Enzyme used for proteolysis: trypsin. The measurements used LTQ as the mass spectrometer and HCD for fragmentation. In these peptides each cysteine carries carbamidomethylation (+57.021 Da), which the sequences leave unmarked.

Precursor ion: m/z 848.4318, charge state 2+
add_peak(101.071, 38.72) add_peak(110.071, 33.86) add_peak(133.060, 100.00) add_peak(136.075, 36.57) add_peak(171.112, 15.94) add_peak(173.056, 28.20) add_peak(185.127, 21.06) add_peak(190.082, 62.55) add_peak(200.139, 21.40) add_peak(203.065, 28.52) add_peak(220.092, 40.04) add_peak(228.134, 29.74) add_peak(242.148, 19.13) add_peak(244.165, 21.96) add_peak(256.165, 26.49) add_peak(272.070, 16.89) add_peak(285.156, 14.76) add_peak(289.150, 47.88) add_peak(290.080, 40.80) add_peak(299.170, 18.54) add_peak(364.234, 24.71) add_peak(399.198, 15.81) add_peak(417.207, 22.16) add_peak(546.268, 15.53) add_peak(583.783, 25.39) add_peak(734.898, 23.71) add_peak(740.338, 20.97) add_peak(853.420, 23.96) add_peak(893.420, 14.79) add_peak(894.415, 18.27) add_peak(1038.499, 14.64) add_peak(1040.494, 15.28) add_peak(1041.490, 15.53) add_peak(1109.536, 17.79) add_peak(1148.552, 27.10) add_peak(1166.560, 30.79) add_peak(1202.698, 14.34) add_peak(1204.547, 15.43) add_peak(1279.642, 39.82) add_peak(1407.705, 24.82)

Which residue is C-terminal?
N = asparagine.

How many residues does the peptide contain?
16 residues.

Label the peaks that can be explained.
133.06 y1, 190.08 y2, 289.15 y3, 417.21 y4, 290.08 b2, 740.34 b6, 853.42 b7, 1038.50 b9, 1109.54 b10, 1166.56 b11, 583.78 b11 2+, 1279.64 b12, 1407.71 b13, 173.06 y2-NH3, 399.20 y4-H2O, 272.07 b2-H2O, 546.27 b10-H2O 2+, 1148.55 b11-H2O, 171.11 int. IG, 200.14 int. QV-CO, 228.13 int. QV, 242.15 int. IQ, 285.16 int. QVG, 299.17 int. IGQ, 364.23 int. IHI, 101.07 Q immonium, 110.07 H immonium

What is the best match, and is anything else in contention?
- ECISIHIGQAGIQVGN (prob. 0.99)

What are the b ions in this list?
b2, b6, b7, b9, b10, b11, b12 and b13.

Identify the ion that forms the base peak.
The identity of the m/z 133.060 peak is y1: the last residue (N), charge 1+.